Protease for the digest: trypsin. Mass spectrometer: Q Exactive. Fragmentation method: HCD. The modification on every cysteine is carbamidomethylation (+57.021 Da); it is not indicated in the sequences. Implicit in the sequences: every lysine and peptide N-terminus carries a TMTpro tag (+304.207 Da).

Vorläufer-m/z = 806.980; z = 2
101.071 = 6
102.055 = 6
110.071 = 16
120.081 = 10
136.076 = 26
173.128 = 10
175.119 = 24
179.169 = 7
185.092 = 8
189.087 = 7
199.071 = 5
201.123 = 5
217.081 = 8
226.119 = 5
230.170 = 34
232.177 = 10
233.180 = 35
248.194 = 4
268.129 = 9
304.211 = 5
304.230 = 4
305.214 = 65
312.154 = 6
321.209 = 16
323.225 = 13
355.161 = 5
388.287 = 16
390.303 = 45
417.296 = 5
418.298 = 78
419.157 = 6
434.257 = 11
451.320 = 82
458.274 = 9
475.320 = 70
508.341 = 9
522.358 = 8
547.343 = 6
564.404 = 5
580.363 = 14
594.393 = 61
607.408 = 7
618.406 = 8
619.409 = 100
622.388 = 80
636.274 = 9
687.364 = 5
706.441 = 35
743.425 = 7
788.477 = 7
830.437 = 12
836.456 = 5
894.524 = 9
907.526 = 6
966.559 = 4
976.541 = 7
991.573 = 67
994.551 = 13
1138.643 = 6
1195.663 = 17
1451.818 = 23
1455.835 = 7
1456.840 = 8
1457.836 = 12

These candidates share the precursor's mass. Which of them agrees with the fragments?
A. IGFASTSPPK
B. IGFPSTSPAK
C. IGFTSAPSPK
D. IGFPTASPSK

B, sequence IGFPSTSPAK. b and y ions matched in the spectrum: 7 for A, 13 for B, 7 for C and 8 for D.

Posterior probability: 99%
Annotated peaks:
120.081	imm(F)
185.092	internal-PS
189.087	internal-ST
305.214	tag ion
390.303	a1
418.298	b1
451.320	y1
475.320	b2
522.358	y2
594.393	a3
619.409	y3
622.388	b3
706.441	y4
894.524	y6
907.526	b6
966.559	a7
976.541	b7-H2O
991.573	y7
994.551	b7
1138.643	y8
1195.663	y9